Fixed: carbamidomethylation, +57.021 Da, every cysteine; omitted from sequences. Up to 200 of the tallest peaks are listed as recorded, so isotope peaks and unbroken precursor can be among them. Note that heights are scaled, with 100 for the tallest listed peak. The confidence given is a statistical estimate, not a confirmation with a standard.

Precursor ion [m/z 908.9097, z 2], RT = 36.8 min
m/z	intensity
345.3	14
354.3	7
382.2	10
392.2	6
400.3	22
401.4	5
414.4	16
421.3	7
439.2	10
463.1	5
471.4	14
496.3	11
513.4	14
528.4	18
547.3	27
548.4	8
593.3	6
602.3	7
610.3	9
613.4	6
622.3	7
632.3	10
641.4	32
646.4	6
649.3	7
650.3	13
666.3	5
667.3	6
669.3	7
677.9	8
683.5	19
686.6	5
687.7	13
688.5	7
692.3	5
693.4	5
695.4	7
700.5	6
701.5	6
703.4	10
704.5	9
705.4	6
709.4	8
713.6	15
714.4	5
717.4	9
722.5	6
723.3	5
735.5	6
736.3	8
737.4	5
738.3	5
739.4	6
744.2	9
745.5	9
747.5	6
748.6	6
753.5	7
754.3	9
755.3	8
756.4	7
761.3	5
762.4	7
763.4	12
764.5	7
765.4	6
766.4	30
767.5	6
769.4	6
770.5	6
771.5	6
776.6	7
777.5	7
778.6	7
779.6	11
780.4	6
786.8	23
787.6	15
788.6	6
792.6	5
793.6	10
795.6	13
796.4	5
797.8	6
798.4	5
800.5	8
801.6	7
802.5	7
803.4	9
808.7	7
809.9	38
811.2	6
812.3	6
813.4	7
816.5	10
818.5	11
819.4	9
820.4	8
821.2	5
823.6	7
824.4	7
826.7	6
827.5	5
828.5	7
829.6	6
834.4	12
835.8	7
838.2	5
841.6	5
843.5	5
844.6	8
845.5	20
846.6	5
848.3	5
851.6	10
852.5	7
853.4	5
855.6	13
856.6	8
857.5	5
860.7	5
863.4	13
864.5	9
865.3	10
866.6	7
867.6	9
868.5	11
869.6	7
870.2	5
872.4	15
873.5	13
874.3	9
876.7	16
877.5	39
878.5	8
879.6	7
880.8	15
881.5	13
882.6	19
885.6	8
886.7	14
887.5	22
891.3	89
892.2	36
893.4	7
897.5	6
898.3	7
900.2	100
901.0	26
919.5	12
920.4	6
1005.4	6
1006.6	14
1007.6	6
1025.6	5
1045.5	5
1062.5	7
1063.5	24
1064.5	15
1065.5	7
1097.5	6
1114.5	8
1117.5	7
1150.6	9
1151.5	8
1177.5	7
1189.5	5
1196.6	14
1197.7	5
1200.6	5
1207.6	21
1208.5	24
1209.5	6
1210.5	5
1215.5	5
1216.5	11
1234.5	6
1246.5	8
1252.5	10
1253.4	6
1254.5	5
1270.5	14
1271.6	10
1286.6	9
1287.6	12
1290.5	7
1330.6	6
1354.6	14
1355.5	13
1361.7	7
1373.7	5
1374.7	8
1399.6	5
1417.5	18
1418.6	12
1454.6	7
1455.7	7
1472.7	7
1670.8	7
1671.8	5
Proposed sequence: DEFAM(ox)GSGSTDGVFGPVK 0.99
PTMs: oxidation on M5
Precursor error: +3.5 ppm
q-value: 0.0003
Measured neutral mass: 1815.805 Da
Termini: one end was not made by the enzyme
What each peak is: 382.2 -> y4-H2O, 392.2 -> b3, 400.3 -> y4, 401.4 -> y4 M+1, 463.1 -> b4, 547.3 -> y5, 548.4 -> y5 M+1, 610.3 -> b5, 646.4 -> y6, 649.3 -> b6-H2O, 667.3 -> b6, 677.9 -> y14²⁺, 703.4 -> y7, 713.6 -> y15²⁺, 736.3 -> b7-H2O, 754.3 -> b7, 800.5 -> y8-H2O, 818.5 -> y8, 851.6 -> y17²⁺, 898.3 -> b9, 900.2 -> precursor-H2O²⁺, 919.5 -> y9, 920.4 -> y9 M+1, 1006.6 -> y10, 1007.6 -> y10 M+1, 1063.5 -> y11, 1064.5 -> y11 M+1, 1114.5 -> b11, 1150.6 -> y12, 1151.5 -> y12 M+1, 1207.6 -> y13, 1252.5 -> b13-H2O, 1253.4 -> b13-H2O M+1, 1270.5 -> b13, 1271.6 -> b13 M+1, 1354.6 -> y14, 1355.5 -> y14 M+1, 1399.6 -> b14-H2O, 1417.5 -> b14, 1418.6 -> b14 M+1, 1670.8 -> b17, 1671.8 -> b17 M+1

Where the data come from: Experimental condition: run type: standard; material: synthetic tryptic peptide pool. Note that the data were acquired on Orbitrap Fusion ETD with CID fragmentation. Expect fragment mass errors of up to 0.5 m/z. The peptides are synthetic standards.